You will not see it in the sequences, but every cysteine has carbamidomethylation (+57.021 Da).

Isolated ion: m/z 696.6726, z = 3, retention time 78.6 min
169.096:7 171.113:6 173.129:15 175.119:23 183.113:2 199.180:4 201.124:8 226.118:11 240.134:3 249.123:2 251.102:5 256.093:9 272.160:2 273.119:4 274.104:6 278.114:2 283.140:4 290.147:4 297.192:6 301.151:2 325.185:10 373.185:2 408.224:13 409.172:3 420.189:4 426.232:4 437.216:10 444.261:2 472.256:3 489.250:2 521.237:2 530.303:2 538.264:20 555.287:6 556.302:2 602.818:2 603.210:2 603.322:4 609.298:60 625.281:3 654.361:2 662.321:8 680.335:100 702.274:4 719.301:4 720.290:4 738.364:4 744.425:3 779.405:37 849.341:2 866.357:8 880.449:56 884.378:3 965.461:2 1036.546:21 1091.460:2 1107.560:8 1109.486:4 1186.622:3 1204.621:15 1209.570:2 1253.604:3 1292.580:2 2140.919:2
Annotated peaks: {"y6": 680.34, "y5": 609.30, "y8": 880.45, "y7": 779.41, "y1": 175.12, "y10": 1036.55, "y4": 538.26, "int. VT-CO": 173.13, "y12": 1204.62, "int. PAG": 226.12, "int. PAGV": 325.19, "y3": 437.22, "b3-H2O": 256.09, "b8-H2O": 866.36, "y6-H2O": 662.32, "int. VT": 201.12, "y11": 1107.56, "int. PA": 169.10, "int. VA": 171.11, "b3": 274.10, "b7-H2O": 719.30, "b7-NH3": 720.29, "int. PAGVT": 426.23, "y3-NH3": 420.19, "int. NSV-H2O": 283.14, "b11": 1109.49, "y2": 290.15, "y2-NH3": 273.12, "b8": 884.38, "y12-H2O": 1186.62, "int. YN": 278.11, "b11-H2O": 1091.46, "int. NSV": 301.15, "b13-NH3": 1292.58, "int. TF": 249.12, "int. FPAG": 373.19, "int. VT-H2O": 183.11, "y12++": 602.82, "y18++": 965.46, "y4-NH3": 521.24, "int. TVA": 272.16}
Putative IDs:
1. GTDYNSVFPAGVTVAATFDR, confident, 99%
Modifications: none; Calculated monoisotopic mass: 2086.9960 Da; Precursor mass error: -0.0 ppm; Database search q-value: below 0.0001; Protein match: Beta-glucosidase cel3A (SMACR_04515, A0A8S8ZR20)

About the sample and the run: Sample origin: Sordaria macrospora. Experimental condition: strain: R19027 (wild type); genotype: wild type; genome: PRJNA391581; material: mycelium; time: 7 days; medium: BMM liquid medium; method: trypsin digestion, pH 8. Protease used: trypsin.